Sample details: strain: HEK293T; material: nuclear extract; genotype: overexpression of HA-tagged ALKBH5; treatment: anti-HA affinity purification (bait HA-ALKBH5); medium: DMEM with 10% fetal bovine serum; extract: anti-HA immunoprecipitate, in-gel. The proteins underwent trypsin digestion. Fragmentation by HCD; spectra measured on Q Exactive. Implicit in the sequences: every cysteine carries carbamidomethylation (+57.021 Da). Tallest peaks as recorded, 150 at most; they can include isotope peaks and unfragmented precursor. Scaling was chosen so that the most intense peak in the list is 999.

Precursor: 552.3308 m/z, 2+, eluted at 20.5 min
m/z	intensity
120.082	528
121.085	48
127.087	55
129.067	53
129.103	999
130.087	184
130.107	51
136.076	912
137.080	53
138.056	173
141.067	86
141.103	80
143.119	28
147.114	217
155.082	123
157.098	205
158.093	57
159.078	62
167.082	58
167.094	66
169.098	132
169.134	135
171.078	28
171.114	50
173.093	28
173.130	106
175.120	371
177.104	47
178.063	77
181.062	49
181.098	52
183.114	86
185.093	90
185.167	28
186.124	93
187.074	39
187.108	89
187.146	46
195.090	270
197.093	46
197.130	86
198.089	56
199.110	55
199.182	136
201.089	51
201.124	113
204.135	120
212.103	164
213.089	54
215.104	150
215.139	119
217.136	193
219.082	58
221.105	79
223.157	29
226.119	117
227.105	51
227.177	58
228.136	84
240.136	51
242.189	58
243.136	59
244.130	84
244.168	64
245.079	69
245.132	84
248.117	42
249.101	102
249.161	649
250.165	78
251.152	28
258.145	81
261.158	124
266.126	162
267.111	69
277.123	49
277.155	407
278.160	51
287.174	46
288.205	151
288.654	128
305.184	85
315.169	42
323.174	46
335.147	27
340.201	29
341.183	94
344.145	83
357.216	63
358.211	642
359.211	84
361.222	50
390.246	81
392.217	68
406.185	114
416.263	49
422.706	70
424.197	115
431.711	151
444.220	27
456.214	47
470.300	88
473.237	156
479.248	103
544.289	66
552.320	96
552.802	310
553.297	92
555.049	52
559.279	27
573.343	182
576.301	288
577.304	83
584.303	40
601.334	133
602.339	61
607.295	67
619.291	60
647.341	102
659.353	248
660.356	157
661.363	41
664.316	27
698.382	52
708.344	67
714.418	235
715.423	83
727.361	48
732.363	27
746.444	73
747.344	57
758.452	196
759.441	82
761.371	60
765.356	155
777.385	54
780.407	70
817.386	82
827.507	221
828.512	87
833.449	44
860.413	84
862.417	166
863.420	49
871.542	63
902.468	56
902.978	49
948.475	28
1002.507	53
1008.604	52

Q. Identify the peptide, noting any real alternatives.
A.
- YLILKDPNK	secure

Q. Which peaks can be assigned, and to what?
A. y1+ = 147.114, y2+ = 261.158, y3+ = 358.211, y4+ = 473.237, y5+ = 601.334, y6+ = 714.418, y7+ = 827.507, b2+ = 277.155, b3+ = 390.246, b6+ = 746.444, y1-H2O+ = 129.103, y1-NH3+ = 130.087, y2-NH3+ = 244.130, y3-H2O+ = 340.201, y3-NH3+ = 341.183, y4-NH3+ = 456.214, y5-NH3+ = 584.303, a2+ = 249.161, internal LKD = 357.216, internal ILKD = 470.300, immonium Y = 136.076, y1-H2O+ 13C = 130.107, immonium Y 13C = 137.080, a2+ 13C = 250.165, b2+ 13C = 278.160, y3+ 13C = 359.211, y5+ 13C = 602.339, y6+ 13C = 715.423, y7+ 13C = 828.512

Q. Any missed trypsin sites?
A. The sequence shows 1: after K5.